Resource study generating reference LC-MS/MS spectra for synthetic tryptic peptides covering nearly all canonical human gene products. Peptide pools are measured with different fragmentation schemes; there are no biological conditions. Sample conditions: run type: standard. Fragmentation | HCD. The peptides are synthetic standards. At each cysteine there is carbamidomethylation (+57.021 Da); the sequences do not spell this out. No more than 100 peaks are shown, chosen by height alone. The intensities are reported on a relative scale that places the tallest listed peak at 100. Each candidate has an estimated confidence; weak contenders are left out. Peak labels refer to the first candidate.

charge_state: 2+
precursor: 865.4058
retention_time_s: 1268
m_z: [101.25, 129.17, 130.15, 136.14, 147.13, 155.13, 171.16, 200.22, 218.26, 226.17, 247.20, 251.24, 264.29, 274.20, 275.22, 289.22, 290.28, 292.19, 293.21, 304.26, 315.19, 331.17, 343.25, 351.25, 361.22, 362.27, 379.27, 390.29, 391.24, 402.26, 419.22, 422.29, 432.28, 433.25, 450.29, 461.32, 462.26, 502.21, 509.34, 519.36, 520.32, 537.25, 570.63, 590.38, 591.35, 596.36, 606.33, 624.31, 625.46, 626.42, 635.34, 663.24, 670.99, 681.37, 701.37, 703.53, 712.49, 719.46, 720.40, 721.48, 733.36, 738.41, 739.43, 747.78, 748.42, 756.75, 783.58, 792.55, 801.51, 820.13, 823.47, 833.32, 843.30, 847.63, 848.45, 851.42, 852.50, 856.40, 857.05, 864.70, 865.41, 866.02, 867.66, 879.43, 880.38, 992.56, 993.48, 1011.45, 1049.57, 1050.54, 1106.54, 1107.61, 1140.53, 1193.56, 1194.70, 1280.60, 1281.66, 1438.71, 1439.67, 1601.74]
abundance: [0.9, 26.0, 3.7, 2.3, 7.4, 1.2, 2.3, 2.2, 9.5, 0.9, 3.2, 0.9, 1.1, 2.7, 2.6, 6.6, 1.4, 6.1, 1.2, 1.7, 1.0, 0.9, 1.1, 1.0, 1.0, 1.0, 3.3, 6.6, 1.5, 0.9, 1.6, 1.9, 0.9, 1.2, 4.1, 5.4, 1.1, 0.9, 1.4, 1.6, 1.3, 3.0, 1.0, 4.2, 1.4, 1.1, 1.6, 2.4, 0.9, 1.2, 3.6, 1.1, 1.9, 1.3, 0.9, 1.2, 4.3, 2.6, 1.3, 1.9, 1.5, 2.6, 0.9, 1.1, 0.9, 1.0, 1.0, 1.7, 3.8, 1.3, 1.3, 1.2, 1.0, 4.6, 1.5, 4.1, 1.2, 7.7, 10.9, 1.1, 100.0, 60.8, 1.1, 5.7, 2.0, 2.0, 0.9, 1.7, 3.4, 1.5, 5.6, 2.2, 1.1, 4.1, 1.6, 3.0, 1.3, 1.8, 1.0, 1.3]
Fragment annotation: 1106.54 is y11, 1193.56 is y12 +S, 1280.60 is y13 +S, 1601.74 is y16 +YSA, 624.31 is b6, 851.42 is b9 +GGL, 1011.45 is b10 +C, 1140.53 is b11 +E, 856.40 is prec-18(2+)
Best match: KYSASSGGLCEEATAAK (prob. 90%)
PTMs: only the fixed ones
Formula: C71H116N20O28S
Monoisotopic mass: 1728.7989 Da
Explained intensity: 7%
Neutral mass: 1728.797 Da
Order not shown by the fragments: Y2-A4, G7-L9, E12-K17